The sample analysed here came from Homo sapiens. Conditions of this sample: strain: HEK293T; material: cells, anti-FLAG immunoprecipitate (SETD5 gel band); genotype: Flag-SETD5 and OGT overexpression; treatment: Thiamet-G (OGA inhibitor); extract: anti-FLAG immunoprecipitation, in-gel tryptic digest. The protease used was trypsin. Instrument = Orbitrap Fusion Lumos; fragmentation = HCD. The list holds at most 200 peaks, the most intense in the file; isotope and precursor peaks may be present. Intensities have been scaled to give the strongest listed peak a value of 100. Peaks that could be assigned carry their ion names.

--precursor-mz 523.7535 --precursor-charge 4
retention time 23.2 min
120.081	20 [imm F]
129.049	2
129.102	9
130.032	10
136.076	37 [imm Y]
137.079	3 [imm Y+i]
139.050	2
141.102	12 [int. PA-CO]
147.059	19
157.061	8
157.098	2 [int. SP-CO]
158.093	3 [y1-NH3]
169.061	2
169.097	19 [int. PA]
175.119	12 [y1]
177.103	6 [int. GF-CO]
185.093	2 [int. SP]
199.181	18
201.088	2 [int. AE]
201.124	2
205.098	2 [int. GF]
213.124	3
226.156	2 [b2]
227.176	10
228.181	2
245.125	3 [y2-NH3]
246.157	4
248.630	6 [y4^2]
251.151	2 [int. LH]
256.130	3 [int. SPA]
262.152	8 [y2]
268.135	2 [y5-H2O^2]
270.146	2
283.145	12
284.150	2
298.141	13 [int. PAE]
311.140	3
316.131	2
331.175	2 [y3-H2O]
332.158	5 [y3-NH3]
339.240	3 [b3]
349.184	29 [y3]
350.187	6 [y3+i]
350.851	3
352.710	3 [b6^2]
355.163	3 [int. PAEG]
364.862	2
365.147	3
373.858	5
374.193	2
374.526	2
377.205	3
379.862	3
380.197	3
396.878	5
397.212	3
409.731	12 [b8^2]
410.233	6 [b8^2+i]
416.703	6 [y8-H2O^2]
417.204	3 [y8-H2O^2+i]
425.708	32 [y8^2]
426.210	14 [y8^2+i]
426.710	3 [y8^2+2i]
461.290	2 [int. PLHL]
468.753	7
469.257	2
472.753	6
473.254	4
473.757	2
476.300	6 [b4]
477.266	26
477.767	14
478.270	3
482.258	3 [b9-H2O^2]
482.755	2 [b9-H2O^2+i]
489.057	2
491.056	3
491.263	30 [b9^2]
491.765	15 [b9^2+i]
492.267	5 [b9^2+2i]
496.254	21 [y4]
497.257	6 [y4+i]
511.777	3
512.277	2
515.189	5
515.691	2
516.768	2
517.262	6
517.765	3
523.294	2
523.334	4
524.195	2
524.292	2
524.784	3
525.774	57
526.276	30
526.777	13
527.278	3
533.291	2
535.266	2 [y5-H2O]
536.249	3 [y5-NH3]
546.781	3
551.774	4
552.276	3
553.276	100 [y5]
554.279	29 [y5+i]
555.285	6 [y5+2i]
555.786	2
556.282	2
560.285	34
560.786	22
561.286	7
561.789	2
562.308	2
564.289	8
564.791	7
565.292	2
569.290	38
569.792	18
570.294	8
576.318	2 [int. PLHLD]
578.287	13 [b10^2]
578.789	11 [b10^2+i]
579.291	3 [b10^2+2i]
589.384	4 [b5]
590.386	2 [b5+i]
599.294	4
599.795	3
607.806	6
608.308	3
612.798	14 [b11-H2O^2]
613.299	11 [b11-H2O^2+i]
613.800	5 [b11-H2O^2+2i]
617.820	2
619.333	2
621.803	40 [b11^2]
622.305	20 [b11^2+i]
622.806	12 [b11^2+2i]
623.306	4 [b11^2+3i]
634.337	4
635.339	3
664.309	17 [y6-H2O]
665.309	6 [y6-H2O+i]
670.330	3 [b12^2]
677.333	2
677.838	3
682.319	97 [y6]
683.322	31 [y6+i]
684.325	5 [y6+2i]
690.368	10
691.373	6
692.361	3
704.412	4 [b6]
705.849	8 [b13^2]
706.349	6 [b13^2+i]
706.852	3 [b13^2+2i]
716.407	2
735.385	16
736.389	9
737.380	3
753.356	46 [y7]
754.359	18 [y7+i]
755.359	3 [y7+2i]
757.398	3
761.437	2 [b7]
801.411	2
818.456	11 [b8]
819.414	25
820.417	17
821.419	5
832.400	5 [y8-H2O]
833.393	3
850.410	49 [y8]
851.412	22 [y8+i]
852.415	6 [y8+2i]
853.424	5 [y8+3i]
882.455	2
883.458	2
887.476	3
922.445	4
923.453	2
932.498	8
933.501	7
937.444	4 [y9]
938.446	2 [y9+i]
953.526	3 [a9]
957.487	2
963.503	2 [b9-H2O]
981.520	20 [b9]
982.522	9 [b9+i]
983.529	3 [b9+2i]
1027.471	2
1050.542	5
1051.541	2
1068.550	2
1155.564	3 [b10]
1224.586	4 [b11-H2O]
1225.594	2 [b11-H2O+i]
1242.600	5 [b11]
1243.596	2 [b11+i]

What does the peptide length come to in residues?
19 residues long.

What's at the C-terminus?
R, arginine.

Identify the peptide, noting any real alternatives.
KPLHLDGGYC[Propionamide]SPAEGFSSR (fairly confident, 90%)